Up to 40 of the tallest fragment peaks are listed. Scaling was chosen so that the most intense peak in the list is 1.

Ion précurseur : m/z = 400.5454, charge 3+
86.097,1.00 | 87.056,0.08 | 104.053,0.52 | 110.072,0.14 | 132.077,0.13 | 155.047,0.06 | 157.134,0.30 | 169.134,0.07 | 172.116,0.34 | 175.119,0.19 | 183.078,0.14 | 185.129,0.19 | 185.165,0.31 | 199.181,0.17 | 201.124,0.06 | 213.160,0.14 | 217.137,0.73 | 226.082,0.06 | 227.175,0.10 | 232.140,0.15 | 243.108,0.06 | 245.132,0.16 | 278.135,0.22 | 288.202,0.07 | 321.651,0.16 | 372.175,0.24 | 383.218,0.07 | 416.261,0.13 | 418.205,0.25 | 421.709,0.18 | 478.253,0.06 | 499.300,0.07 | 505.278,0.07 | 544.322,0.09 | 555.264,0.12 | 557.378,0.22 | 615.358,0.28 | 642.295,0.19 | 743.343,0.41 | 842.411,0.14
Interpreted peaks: 175.119 [y1]; 232.140 [y2]; 418.205 [y4]; 555.264 [y5]; 278.135 [y5^2+]; 642.295 [y6]; 321.651 [y6^2+]; 743.343 [y7]; 372.175 [y7^2+]; 842.411 [y8]; 421.709 [y8^2+]; 478.253 [y9^2+]; 245.132 [b2]; 217.137 [a2]; 185.165 [internal IV-CO]; 199.181 [internal LI-CO]; 201.124 [internal VT]; 213.160 [internal IV]; 227.175 [internal LI]; 86.097 [imm L/I]; 104.053 [imm M]; 110.072 [imm H]
Best match: MLIVTSHGEGR
Conf.: 0.99
Molecular formula: C50H86N16O16S | Precursor mass error: +1.3 ppm | Explained intensity: 70% | Cleavages seen: 8 of 10 | Protein match: Phosphoribosylformylglycinamidine synthase (purL, Q1D9V4) | Species: Myxococcus xanthus

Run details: The biological source of the sample is Myxococcus xanthus DK 1622. Recorded for this sample: strain: DK1622 derivative. The peptides result from digestion with trypsin. Instrument for these spectra: Q Exactive.